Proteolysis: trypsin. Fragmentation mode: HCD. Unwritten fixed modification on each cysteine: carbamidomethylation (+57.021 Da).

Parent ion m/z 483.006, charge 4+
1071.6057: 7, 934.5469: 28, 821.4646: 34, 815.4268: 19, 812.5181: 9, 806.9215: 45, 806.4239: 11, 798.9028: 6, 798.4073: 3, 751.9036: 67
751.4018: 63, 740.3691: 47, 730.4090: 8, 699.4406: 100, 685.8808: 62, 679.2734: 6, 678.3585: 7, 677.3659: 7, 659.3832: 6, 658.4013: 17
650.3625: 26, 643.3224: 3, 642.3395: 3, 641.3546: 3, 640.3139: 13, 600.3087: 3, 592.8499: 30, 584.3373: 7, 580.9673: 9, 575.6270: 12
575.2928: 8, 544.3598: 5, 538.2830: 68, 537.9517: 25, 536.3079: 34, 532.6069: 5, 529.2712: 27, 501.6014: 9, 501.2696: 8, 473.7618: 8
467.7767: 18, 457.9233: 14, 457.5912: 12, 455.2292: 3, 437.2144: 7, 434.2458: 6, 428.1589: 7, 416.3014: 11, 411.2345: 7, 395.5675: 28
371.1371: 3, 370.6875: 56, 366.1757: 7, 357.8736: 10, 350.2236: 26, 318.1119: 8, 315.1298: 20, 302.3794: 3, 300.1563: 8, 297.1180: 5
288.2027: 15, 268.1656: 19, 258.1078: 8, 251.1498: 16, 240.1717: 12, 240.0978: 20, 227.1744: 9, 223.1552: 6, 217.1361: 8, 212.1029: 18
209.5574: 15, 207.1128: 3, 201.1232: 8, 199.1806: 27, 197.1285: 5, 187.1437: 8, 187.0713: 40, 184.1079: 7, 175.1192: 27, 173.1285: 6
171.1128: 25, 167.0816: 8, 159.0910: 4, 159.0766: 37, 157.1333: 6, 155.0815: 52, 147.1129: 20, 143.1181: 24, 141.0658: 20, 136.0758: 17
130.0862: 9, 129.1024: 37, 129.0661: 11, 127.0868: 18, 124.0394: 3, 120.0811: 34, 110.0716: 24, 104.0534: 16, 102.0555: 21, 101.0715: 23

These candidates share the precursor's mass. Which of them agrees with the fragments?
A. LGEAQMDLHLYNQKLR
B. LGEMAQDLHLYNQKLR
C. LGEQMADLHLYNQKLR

Candidate C, LGEQMADLHLYNQKLR. Matches (b and y ions) = 18 for A, 18 for B and 22 for C.

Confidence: almost certain
Peaks accounted for:
175.1192: y(1) +R
288.2027: y(2) +L
416.3014: y(3) +K
544.3598: y(4) +Q
658.4013: y(5) +N
821.4646: y(6) +Y
411.2345: y(6)++
934.5469: y(7) +L
467.7767: y(7)++
1071.6057: y(8) +H
536.3079: y(8)++
357.8736: y(8)+++
592.8499: y(9)++ +L
395.5675: y(9)+++
650.3625: y(10)++ +D
685.8808: y(11)++ +A
457.5912: y(11)+++
751.4018: y(12)++ +M
501.2696: y(12)+++
815.4268: y(13)++ +Q
171.1128: b(2) +LG
300.1563: b(3) +E
584.3373: y(9)-NH3++
641.3546: y(10)-H2O++
677.3659: y(11)-NH3++
806.4239: y(13)-H2O++
806.9215: y(13)-NH3++
143.1181: a(2)
297.1180: GEQ-H2O internal
315.1298: GEQ internal
318.1119: MAD internal
366.1757: DLH internal
437.2144: ADLH internal
101.0715: imm Q
102.0555: imm E
104.0534: imm M
110.0716: imm H
136.0758: imm Y
457.9233: y(11)+++ 13C
501.6014: y(12)+++ 13C
751.9036: y(12)++ 13C